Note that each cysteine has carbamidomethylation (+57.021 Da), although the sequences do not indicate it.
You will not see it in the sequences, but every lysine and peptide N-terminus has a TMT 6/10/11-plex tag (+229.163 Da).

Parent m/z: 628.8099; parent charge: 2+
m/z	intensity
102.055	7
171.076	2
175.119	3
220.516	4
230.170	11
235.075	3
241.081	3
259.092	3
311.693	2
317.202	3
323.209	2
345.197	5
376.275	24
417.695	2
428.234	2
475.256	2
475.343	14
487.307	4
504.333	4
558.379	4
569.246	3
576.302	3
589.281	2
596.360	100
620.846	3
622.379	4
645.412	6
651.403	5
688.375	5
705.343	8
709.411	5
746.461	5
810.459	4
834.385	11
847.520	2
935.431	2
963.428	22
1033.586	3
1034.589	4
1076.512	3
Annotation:
y1+ +R: 175.119
b3+ +AM[+15.9949]Q: 576.302
b6+ +TEE: 935.431
imm(E): 102.055
cleaved tag: 230.170
Sequences that fit:
#1 AM[+15.9949]QTEEFR 90%
Modifications: oxidation on M2
Formula: C50[13C]4H86N13[15N]O18S
Mass error: -1.4 ppm
Intensity explained: 9%
Order not fixed by the main ion series: A1-Q3, T4-E6

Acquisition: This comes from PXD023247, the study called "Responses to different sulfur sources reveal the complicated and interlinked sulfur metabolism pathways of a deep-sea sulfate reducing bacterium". The sample material stems from Oceanidesulfovibrio marinus. The digestion used trypsin. The instrument in this experiment was Q Exactive Plus; ions were fragmented by HCD.